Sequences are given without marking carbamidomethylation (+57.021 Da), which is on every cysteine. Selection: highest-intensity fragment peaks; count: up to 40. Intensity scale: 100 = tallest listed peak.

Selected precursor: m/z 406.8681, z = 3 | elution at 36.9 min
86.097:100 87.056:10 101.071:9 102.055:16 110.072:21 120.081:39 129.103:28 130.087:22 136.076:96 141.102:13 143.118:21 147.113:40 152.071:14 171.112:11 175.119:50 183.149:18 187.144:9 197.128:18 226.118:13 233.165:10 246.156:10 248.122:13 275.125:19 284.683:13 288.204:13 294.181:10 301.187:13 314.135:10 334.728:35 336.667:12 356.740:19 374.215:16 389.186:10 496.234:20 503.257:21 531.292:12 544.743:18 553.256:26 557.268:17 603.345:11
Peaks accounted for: 175.119 [y1], 496.234 [y7++], 553.256 [y8++], 544.743 [y8-NH3++], 86.097 [imm L/I], 87.056 [imm N], 102.055 [imm E]
Possible sequences: {"LNSEEWERR": "90%"}
Modifications: none; Formula: C51H79N17O18; Mass error: +2.9 ppm; Share of listed intensity explained: 27%; Cleavages seen: 3 of 8; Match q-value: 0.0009; Measured neutral mass: 1217.582 Da; Stretches of unproven order: S3-R8

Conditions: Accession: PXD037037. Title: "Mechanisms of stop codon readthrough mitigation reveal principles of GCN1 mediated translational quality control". The study's record names Caenorhabditis elegans and Homo sapiens. The digest was prepared with trypsin. Instrument: Q Exactive HF (fragmentation by HCD).